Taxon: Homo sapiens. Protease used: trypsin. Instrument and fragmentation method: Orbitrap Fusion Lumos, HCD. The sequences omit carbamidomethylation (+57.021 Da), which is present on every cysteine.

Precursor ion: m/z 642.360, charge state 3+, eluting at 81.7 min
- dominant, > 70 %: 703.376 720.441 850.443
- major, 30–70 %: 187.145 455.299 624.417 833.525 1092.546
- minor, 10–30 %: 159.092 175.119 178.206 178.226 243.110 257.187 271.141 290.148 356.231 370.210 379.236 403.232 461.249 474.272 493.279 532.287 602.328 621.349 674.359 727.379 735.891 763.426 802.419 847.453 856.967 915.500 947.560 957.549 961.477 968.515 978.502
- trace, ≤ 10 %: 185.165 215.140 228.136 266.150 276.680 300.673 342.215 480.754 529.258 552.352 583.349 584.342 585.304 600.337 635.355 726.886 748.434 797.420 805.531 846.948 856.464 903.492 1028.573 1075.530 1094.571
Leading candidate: LK[+114.0429]VPPAINQFTQALDR 99%
Modified residues: a diglycine remnant of ubiquitin on K2
Monoisotopic mass: 1924.0530 Da
Matched intensity: 61%
Backbone bonds with an ion: 13 of 15
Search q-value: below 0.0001
Source protein: Large ribosomal subunit protein eL8 (RPL7A, P62424)
Organism: Homo sapiens
Order not fixed by the main ion series: L1-K2, P5-A6
Explained peaks:
mz,ion
175.12,y1
228.14,int. IN
243.11,int. NQ
266.15,int. PPA
276.68,b4++
290.15,y2
342.22,int. K[+114.0429]V
356.23,b2
379.24,int. PPAI
403.23,y3
455.30,b3
474.27,y4
480.75,y8-H2O++
493.28,int. PPAIN
552.35,b4
585.30,y5-NH3
602.33,y5
703.38,y6
720.44,b6
726.89,y13-H2O++
727.38,y13-NH3++
735.89,y13++
805.53,a7
833.53,b7
850.44,y7
961.48,y8-NH3
978.50,y8
1075.53,y9-NH3
1092.55,y9